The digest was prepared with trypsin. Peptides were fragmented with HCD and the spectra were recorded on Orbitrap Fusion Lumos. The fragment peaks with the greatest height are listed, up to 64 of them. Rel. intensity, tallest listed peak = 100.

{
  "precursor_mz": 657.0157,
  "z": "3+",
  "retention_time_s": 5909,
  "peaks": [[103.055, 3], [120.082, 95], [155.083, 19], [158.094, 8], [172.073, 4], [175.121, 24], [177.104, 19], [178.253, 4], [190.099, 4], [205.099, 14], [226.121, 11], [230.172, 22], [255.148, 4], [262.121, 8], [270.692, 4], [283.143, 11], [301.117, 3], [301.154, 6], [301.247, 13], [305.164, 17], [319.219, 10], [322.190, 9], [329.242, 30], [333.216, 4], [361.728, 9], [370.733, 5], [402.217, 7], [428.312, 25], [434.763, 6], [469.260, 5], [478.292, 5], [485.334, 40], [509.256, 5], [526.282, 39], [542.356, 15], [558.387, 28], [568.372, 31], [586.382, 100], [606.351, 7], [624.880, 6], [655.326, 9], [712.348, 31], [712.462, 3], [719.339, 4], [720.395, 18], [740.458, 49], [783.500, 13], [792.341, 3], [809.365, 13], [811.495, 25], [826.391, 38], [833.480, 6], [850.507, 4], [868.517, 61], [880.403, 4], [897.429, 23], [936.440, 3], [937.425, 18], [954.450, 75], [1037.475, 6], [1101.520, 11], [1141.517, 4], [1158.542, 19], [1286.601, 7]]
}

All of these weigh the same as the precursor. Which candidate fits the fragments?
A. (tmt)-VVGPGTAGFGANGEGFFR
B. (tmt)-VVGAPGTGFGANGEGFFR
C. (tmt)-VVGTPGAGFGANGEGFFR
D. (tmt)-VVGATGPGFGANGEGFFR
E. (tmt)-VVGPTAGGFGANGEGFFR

Chosen: C ((tmt)-VVGTPGAGFGANGEGFFR).

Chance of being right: 0.99
Ions assigned:
- b4+, 586.382
- imm(F), 120.082
- y9+, 954.450
- b8+, 868.517
- b6+, 740.458
- b3+, 485.334
- y4+, 526.282
- y7+, 826.391
- b4-H2O+, 568.372
- y6+, 712.348
- b1+, 329.242
- a4+, 558.387
- b7+, 811.495
- b2+, 428.312
- y1+, 175.121
- y8+, 897.429
- tag ion, 230.172
- internal-PG, 155.083
- internal-GF-CO, 177.104
- y11+, 1158.542
- y9-NH3+, 937.425
- y2-NH3+, 305.164
- internal-GF, 205.099
- y7-NH3+, 809.365
- a1+, 301.247
- a7+, 783.500
- internal-PGAG, 283.143
- internal-PGA, 226.121
- y10+, 1101.520
- y2+, 322.190
- y5+, 655.326
- y1-NH3+, 158.094
- internal-GFG, 262.121
- y13+, 1286.601
- y3+, 469.260
- y4-NH3+, 509.256
- internal-NG, 172.073
- y8-NH3+, 880.403
- b8-H2O+, 850.507
- y11-NH3+, 1141.517
- y9-H2O+, 936.440
- internal-NGE, 301.117
- a6+, 712.462